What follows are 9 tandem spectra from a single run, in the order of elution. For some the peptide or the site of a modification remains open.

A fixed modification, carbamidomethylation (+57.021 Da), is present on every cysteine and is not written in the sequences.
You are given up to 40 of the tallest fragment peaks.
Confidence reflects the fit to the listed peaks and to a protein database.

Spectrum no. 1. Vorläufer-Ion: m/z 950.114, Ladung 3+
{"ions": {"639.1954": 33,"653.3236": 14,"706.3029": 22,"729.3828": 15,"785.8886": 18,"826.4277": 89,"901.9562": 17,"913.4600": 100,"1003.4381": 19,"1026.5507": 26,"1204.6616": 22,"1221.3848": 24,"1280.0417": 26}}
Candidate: LS(+79.97)PHAFKTESGEETDLISPPQEEVK
Confidence in the match: 40%
Close rivals: LSPHAFKTES(+79.97)GEETDLISPPQEEVK, probability 10%; LSPHAFKTESGEET(+79.97)DLISPPQEEVK, probability 5%; LSPHAFKT(+79.97)ESGEETDLISPPQEEVK, probability 5%
Labelled peaks for the first candidate: 913.4600 -> y(8)+ | 826.4277 -> y(7)+ | 1026.5507 -> y(9)+ | 1003.4381 -> b(18)-NH3++ | 729.3828 -> y(6)+

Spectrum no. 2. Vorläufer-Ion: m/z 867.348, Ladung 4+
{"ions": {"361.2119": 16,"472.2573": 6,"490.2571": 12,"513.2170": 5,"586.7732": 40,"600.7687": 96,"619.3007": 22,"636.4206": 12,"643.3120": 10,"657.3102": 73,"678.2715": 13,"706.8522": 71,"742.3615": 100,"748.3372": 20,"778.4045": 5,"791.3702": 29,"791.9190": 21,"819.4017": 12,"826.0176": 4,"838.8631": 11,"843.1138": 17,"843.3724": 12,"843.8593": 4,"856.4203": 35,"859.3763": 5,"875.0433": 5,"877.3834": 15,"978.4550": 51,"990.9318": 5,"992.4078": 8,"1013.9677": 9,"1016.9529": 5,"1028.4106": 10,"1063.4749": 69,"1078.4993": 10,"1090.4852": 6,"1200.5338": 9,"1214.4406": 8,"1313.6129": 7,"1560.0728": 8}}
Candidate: no confident match

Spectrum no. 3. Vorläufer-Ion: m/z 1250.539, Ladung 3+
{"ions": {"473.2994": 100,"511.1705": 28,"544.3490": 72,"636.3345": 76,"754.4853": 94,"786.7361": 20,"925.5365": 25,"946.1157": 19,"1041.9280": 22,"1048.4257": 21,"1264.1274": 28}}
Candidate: YM(+15.99)AENPTAGVVQEEEEDNLEYDS(+79.97)DGNPIAPTKK
Confidence in the match: 30%
Close rivals: YM(+15.99)AENPT(+79.97)AGVVQEEEEDNLEYDSDGNPIAPTKK, probability 15%; YM(+15.99)AENPTAGVVQEEEEDNLEY(+79.97)DSDGNPIAPTKK, probability 5%; Y(+79.97)M(+15.99)AENPTAGVVQEEEEDNLEYDSDGNPIAPTKK, probability 5%
Labelled peaks for the first candidate: 473.2994 -> y(4)+ | 754.4853 -> y(7)+ | 544.3490 -> y(5)+ | 925.5365 -> y(9)+

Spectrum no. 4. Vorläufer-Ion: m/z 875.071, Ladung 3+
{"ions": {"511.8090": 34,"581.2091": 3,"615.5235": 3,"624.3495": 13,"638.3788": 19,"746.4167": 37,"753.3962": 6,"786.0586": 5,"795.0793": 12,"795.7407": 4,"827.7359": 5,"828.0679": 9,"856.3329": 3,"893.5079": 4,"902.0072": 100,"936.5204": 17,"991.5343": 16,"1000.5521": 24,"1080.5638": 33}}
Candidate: TS(+79.97)PCQS(+79.97)PTISEGPVPSLPIRPSR
Confidence in the match: 75%
Close rivals: T(+79.97)SPCQS(+79.97)PTISEGPVPSLPIRPSR, probability 15%
Protein match: Synaptojanin-1 (SYNJ1, O43426); Position in protein: 1048-1070; Species: Homo sapiens
Labelled peaks for the first candidate: 902.0072 -> y(17)++ | 746.4167 -> y(14)++ | 511.8090 -> y(9)++ | 1080.5638 -> y(20)-H3PO4++ | 1000.5521 -> y(19)-H3PO4++ | 638.3788 -> y(12)++ | 936.5204 -> y(18)-H3PO4++ | 893.5079 -> y(17)-NH3++

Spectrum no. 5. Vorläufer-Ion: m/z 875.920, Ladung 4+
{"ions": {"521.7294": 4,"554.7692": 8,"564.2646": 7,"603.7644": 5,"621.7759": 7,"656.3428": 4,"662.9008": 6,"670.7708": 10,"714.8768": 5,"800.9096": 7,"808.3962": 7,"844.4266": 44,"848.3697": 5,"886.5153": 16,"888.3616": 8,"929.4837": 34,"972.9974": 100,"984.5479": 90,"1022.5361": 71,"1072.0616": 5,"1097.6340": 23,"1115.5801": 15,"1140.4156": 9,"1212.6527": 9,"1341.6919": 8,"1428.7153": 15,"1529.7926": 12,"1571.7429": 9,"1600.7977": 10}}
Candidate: EVSSRPS(+79.97)T(+79.97)PGLSVVSGISATSEDIPNKIEDLR
Confidence in the match: 20%
Close rivals: EVS(+79.97)SRPST(+79.97)PGLSVVSGISATSEDIPNKIEDLR, probability 20%; EVSS(+79.97)RPST(+79.97)PGLSVVSGISATSEDIPNKIEDLR, probability 20%; EVS(+79.97)SRPS(+79.97)TPGLSVVSGISATSEDIPNKIEDLR, probability 10%
Labelled peaks for the first candidate: 972.9974 -> y(18)++ | 984.5479 -> y(8)+ | 1022.5361 -> y(19)++ | 844.4266 -> y(15)++ | 929.4837 -> y(17)++ | 1097.6340 -> y(9)+ | 1428.7153 -> y(12)+ | 1115.5801 -> y(21)++ | 1529.7926 -> y(13)+ | 670.7708 -> b(12)-H2O++ | 1600.7977 -> y(14)+ | 1212.6527 -> y(10)+ | 1140.4156 -> b(10)-H2O+ | 1341.6919 -> y(11)+ | 800.9096 -> y(14)++ | 1072.0616 -> y(20)++ | 714.8768 -> y(12)++ | 656.3428 -> b(6)+

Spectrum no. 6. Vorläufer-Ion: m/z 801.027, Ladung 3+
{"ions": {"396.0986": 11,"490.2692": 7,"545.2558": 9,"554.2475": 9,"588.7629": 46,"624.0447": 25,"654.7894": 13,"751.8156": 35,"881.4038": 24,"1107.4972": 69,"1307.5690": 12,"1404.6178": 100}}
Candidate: LQTTDNLLPMS(+79.97)PEEFDEVSR
Confidence in the match: 90%
Protein match: Signal transducer and activator of transcription 1-alpha/beta (STAT1, P42224); Position in protein: 717-736; Species: Homo sapiens
Labelled peaks: 1404.6178 -> y(12)-H3PO4+ | 1107.4972 -> y(9)+ | 588.7629 -> y(10)-H3PO4++ | 881.4038 -> y(7)+ | 1307.5690 -> y(11)-H3PO4+ | 396.0986 -> PMS(+79.97) internal | 554.2475 -> y(9)++ | 545.2558 -> y(9)-H2O++ | 490.2692 -> y(4)+

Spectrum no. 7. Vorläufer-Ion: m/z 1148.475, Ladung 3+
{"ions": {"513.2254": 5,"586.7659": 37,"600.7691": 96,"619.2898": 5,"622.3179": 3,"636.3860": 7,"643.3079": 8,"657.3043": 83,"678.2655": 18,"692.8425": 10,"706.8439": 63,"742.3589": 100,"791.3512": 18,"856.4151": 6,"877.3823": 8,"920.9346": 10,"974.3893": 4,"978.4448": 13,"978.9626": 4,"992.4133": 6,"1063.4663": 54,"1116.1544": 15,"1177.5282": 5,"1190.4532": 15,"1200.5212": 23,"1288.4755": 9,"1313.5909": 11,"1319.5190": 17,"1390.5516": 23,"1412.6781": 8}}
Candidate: no reliable match

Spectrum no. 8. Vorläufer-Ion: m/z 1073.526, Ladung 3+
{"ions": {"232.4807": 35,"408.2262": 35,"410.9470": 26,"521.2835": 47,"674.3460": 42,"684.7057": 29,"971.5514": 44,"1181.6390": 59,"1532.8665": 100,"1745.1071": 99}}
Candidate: GS(+79.97)PALLPST(+79.97)PTM(+15.99)PLFPHVLDLLAPLDSSR
Confidence in the match: 30%
Close rivals: GS(+79.97)PALLPS(+79.97)TPTM(+15.99)PLFPHVLDLLAPLDSSR, probability 15%; GS(+79.97)PALLPSTPT(+79.97)M(+15.99)PLFPHVLDLLAPLDSSR, probability 10%
Labelled peaks for the first candidate: 1532.8665 -> y(14)+ | 1181.6390 -> y(11)-H2O+ | 971.5514 -> y(9)+ | 674.3460 -> y(6)+ | 408.2262 -> b(5)-H3PO4+

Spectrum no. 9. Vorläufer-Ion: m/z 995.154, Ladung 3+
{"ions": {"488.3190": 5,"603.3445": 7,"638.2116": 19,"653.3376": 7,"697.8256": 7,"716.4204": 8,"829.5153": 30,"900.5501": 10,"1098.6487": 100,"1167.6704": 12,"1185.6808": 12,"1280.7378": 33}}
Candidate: VEEAS(+79.97)PGRPSSVDTLLS(+79.97)PTALIDSILR
Confidence in the match: 30%
Close rivals: VEEAS(+79.97)PGRPSS(+79.97)VDTLLSPTALIDSILR, probability 15%; VEEAS(+79.97)PGRPS(+79.97)SVDTLLSPTALIDSILR, probability 15%; VEEAS(+79.97)PGRPSSVDT(+79.97)LLSPTALIDSILR, probability 10%
Labelled peaks for the first candidate: 1098.6487 -> y(10)+ | 829.5153 -> y(7)+ | 1167.6704 -> y(11)-H3PO4+ | 900.5501 -> y(8)+ | 603.3445 -> y(5)+ | 697.8256 -> b(14)-H3PO4++ | 488.3190 -> y(4)+

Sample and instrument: Sample species: Homo sapiens. Experimental condition: strain: MV4-11; material: acute myeloid leukaemia cell line cells; health: acute myeloid leukaemia; treatment: cytarabine; dose: 2 µM; time: 24 h; extract: phosphopeptide enrichment (TiO2). The protease used was trypsin. These spectra were measured on Q Exactive.